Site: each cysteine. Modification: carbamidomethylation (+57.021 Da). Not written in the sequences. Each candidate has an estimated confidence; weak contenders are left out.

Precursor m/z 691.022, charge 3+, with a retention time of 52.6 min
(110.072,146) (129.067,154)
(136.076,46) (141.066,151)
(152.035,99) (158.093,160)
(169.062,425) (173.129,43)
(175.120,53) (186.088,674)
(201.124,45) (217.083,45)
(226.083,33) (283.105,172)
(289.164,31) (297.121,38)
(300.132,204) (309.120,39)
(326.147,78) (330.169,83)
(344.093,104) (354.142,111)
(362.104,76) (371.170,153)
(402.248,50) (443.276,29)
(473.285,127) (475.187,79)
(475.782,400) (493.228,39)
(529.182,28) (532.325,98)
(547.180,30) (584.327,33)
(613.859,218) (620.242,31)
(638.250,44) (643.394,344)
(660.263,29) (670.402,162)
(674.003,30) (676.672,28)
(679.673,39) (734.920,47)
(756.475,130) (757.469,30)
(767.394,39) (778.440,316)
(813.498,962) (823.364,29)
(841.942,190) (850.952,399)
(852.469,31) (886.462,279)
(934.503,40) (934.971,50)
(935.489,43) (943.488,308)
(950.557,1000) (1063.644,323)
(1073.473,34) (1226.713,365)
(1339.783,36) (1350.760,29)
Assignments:
m/z 175.12: y1
m/z 289.16: y2
m/z 402.25: y3
m/z 473.29: y4
m/z 643.39: y6
m/z 756.48: y7
m/z 813.50: y8
m/z 950.56: y9
m/z 475.78: y9^2
m/z 1063.64: y10
m/z 532.33: y10^2
m/z 1226.71: y11
m/z 613.86: y11^2
m/z 1339.78: y12
m/z 670.40: y12^2
m/z 734.92: y13^2
m/z 778.44: y14^2
m/z 158.09: y1-NH3
m/z 186.09: int. NA
m/z 217.08: int. SE
m/z 330.17: int. SEI
m/z 493.23: int. SEIY
m/z 110.07: imm. H
m/z 136.08: imm. Y
Proposed peptide: [Acetyl]-QNACSEIYIHGLGLAINR
Match confidence: 99%
Modified residues: acetylation on the N-terminus
Formula: C89H143N27O28S
Backbone bonds with an ion: 13 of 17
Species: Homo sapiens
Stretches of unproven order: Q1-C4, G13-L14

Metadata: The sample was taken from Homo sapiens. The method of fragmentation was HCD.